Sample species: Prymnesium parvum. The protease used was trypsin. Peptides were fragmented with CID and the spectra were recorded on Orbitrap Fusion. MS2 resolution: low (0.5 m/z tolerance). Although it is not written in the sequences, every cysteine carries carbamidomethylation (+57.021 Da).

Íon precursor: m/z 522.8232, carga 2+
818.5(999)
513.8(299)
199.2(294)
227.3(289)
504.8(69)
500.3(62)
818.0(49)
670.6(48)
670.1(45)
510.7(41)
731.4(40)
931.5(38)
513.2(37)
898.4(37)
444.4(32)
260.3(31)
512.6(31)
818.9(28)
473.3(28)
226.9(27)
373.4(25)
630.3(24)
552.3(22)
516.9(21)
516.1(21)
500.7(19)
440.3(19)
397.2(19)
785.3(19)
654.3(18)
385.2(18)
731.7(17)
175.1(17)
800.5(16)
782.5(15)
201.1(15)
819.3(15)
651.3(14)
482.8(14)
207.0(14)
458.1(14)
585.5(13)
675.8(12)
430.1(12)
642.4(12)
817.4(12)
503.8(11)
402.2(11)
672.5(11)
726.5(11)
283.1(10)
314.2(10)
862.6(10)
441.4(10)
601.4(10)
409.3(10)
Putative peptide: IISTWALLK
ID confidence: confident, 99%
Mods: none
Elemental formula: C51H85N11O12
Monoisotopic mass: 1043.6379 Da
Mass error: -5.8 ppm
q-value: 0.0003
From protein: Uncharacterized protein (AB1Y20_001598, A0AB34K876)
Protein positions: 1421-1429
Taxon: Prymnesium parvum
Precursor neutral mass: 1043.632 Da
Residues the ladder does not order: none
Marked peaks: {"199.2": "a(2)", "227.3": "b(2)", "260.3": "y(2)", "373.4": "y(3)", "444.4": "y(4)", "513.8": "precursor-18(2+)", "630.3": "y(5)", "731.4": "y(6)", "818.5": "y(7)", "898.4": "b(8)", "931.5": "y(8)"}